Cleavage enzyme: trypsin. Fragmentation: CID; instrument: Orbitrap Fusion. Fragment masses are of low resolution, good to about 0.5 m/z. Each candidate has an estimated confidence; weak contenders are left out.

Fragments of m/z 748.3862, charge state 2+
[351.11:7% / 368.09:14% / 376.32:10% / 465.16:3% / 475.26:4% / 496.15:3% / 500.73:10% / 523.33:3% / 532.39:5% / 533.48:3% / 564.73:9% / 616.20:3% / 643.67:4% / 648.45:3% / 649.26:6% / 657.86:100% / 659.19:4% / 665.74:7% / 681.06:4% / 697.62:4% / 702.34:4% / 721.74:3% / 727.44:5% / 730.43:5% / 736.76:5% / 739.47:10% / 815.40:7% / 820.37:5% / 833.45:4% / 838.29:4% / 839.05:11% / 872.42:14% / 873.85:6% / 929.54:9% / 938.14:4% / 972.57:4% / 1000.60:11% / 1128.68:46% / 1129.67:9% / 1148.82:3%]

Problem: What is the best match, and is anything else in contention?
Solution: (tmt)-TLEELNAQWY - firm, 99%

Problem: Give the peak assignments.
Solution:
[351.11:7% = y2-NH3 / 368.09:14% = y2 / 376.32:10% = ? / 465.16:3% = ? / 475.26:4% = ? / 496.15:3% = y3 / 500.73:10% = ? / 523.33:3% = ? / 532.39:5% = ? / 533.48:3% = ? / 564.73:9% = ? / 616.20:3% = ? / 643.67:4% = ? / 648.45:3% = ? / 649.26:6% = ? / 657.86:100% = ? / 659.19:4% = ? / 665.74:7% = ? / 681.06:4% = ? / 697.62:4% = ? / 702.34:4% = b4 / 721.74:3% = ? / 727.44:5% = ? / 730.43:5% = ? / 736.76:5% = ? / 739.47:10% = p-H2O++ / 815.40:7% = b5 / 820.37:5% = ? / 833.45:4% = ? / 838.29:4% = ? / 839.05:11% = ? / 872.42:14% = ? / 873.85:6% = ? / 929.54:9% = b6 / 938.14:4% = ? / 972.57:4% = a7 / 1000.60:11% = b7 / 1128.68:46% = b8 / 1129.67:9% = b8 M+1 / 1148.82:3% = ?]